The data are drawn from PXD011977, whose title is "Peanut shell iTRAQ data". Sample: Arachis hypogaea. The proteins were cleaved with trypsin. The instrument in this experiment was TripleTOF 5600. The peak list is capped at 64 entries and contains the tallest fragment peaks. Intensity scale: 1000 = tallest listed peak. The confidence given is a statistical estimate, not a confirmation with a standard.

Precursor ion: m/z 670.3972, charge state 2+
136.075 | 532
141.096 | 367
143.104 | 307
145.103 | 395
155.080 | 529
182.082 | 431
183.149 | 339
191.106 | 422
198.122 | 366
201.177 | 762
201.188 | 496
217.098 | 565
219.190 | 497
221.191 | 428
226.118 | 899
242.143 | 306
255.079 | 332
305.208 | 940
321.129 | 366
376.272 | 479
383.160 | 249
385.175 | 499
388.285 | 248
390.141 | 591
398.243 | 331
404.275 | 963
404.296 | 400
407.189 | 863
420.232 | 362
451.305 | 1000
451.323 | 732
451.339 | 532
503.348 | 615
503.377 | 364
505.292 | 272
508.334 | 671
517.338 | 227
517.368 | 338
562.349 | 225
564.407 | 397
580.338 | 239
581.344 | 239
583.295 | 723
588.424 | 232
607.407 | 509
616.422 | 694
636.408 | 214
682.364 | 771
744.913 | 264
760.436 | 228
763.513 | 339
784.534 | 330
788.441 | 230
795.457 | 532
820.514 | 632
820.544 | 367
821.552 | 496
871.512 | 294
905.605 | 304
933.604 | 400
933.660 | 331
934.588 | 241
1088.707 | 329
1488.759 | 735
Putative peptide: (+304.21)-VVIFGLPGAY - 0.99
Modifications: an iTRAQ 8-plex tag on the N-terminus
Mass error: -4.2 ppm
Cleavage: one end was not made by the enzyme
Order not shown by the fragments: P7-A9
Matched peaks: 136.075 Imm-Y, 182.082 y1, 305.208 whole tag, 404.275 b1, 407.189 y4, 503.348 b2, 588.424 a3, 616.422 b3, 763.513 b4, 820.514 b5, 905.605 a6, 933.604 b6